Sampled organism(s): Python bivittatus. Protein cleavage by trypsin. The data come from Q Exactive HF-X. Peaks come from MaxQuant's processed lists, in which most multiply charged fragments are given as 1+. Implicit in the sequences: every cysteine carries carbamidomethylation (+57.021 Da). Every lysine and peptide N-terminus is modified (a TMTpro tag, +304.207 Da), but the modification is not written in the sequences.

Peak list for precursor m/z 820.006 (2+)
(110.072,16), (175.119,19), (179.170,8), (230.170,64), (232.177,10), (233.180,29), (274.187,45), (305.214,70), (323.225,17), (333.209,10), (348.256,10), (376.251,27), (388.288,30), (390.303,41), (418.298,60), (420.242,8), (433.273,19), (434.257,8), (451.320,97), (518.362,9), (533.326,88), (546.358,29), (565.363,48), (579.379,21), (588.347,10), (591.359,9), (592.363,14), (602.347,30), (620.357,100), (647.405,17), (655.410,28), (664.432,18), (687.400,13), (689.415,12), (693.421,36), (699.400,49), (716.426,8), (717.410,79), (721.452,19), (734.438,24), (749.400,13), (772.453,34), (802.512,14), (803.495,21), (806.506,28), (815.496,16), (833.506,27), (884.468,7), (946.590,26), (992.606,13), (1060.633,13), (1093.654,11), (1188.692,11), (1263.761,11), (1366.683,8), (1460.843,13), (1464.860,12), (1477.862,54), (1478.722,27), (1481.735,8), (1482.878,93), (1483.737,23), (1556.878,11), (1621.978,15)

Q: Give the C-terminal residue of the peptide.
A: K, that is, lysine.

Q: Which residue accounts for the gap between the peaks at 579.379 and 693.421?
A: The residue matching the gap of 114.042 is asparagine (N), residue mass 114.043.

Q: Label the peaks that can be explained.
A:
451.320,y1 +K
579.379,y2 +Q
693.421,y3 +N
806.506,y4 +I
992.606,y6 +SV
1093.654,y7 +T
1263.761,y9 +GL
376.251,b1 +A
433.273,b2 +G
546.358,b3 +L
647.405,b4 +T
734.438,b5 +S
833.506,b6 +V
946.590,b7 +I
1060.633,b8 +N
1188.692,b9 +Q
716.426,b5-H2O
815.496,b6-H2O
348.256,a1
518.362,a3
305.214,whole tag

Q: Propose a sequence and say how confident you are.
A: AGLTSVINQK
Estimated confidence: 99%
Lower-ranked matches: none

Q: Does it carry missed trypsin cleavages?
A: None.

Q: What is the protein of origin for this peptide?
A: L-lactate dehydrogenase (LDHB, A0A9F2QUR2), residues 298 to 307.

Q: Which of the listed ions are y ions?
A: y1, y2, y3, y4, y6, y7 and y9.

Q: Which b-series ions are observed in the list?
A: b1, b2, b3, b4, b5, b6, b7, b8 and b9.